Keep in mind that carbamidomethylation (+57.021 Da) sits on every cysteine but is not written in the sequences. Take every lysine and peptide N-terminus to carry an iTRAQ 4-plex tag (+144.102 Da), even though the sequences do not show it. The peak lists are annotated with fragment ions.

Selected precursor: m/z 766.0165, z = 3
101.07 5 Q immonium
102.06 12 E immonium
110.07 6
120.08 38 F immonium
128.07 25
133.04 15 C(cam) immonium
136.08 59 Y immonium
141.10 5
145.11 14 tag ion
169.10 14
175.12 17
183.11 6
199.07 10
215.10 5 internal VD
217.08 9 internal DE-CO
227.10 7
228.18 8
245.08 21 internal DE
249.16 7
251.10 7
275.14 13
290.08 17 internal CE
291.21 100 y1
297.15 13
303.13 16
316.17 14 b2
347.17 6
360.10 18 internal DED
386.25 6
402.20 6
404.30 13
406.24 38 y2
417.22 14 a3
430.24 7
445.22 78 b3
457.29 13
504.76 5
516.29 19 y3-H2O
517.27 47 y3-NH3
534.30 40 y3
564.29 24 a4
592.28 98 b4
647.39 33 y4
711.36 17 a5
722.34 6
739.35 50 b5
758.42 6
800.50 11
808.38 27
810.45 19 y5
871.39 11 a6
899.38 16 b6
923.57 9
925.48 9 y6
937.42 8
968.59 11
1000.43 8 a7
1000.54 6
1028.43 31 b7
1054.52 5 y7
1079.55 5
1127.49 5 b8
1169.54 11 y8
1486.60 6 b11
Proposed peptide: GNEFFCEVDEDYIQDK (prob. 99%)
Elemental formula: C95[13C]6H146N22[15N]2O35S | Calculated monoisotopic mass: 2295.0245 Da | Error: +1.4 ppm | Cleavages seen: 14 of 15 | Neutral mass: 2295.028 Da | Order not fixed by the main ion series: G1-N2

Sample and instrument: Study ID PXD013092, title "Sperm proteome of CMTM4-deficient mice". The sample was taken from Mus musculus. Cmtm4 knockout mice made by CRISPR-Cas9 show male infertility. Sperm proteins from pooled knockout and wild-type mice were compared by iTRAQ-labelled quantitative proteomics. Sample details: material: sperm; itraq mix: Cmtm4 knockout and wild type. For digestion, trypsin was used. Source instrument: Q Exactive.